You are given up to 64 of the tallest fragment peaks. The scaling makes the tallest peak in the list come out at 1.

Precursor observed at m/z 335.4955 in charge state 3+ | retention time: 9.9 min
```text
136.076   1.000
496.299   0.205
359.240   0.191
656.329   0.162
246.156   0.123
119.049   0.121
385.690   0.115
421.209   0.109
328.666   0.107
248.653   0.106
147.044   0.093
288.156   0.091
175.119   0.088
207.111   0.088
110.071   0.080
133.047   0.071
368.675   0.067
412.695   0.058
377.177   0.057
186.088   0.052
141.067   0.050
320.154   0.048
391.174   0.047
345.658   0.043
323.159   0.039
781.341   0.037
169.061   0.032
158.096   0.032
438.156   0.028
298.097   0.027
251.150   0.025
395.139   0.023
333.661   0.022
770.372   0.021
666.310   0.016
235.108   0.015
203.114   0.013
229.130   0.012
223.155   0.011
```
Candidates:
1. YANC[+57.0215]HLAR: very strong, 99%
Modified residues: carbamidomethylation on C4
Molecular formula: C42H65N15O12S
Precursor error: -1.1 ppm
Matched intensity: 77%
Measured neutral mass: 1003.465 Da
Termini: one end was not made by the enzyme
Order taken from the database: none
Peak annotations: 175.119: y1, 246.156: y2, 359.240: y3, 496.299: y4, 248.653: y4(2+), 656.329: y5, 328.666: y5(2+), 770.372: y6, 385.690: y6(2+), 421.209: y7(2+), 235.108: b2, 229.130: y2-NH3, 320.154: y5-NH3(2+), 377.177: y6-NH3(2+), 412.695: y7-NH3(2+), 207.111: a2, 186.088: internal AN, 223.155: internal HL-CO, 251.150: internal HL, 298.097: internal C[+57.0215]H, 110.071: Imm-H, 136.076: Imm-Y

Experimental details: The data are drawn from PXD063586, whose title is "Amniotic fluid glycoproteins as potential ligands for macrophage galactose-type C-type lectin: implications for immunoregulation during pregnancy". organism=Homo sapiens. Sample details: material: amniotic fluid. Cleavage enzyme: trypsin. Acquisition instrument: Orbitrap Exploris 480.